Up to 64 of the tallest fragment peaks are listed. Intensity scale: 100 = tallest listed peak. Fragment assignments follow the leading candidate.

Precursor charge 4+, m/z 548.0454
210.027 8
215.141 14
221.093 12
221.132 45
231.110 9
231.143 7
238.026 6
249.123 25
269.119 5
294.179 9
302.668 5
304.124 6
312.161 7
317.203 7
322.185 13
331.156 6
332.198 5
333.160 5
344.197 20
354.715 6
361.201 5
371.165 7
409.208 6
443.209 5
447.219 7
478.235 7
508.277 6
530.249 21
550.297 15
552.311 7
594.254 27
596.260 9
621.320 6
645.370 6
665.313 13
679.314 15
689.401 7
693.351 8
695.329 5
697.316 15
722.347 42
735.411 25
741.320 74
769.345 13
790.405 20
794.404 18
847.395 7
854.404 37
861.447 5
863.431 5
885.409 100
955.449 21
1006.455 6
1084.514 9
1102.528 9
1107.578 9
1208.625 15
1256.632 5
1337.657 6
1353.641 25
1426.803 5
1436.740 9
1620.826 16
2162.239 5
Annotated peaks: y6 735.411 | y10 1107.578 | y11 1208.625 | y12 1337.657 | y13 1436.740 | y17^3+ 621.320 | b6-NH3^2+ 312.161
Sequence: QKAPNTLVETLSGDFRGDLK, probability 90%
Mods: none | Chemical formula: C95H157N27O32 | Precursor mass error: +1.7 ppm | Share of listed intensity explained: 9% | Bonds covered: 6 of 19 | Source protein: Lipoyl synthase, mitochondrial (LIP5, P32875) | Order not fixed by the main ion series: Q1-A3, P4-L7, L11-D14, F15-K20

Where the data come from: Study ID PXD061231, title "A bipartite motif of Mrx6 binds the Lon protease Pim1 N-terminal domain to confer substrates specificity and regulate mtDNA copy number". The sample was taken from Saccharomyces cerevisiae. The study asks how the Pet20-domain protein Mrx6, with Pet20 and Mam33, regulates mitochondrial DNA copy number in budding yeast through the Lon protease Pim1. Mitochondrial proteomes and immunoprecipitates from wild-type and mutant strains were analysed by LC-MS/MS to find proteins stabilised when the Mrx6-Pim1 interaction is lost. Sample details: material: mitochondria. Digestion of the proteins employed trypsin. Acquisition instrument: impact II. The software merged each recognised isotope cluster into one peak at charge 1.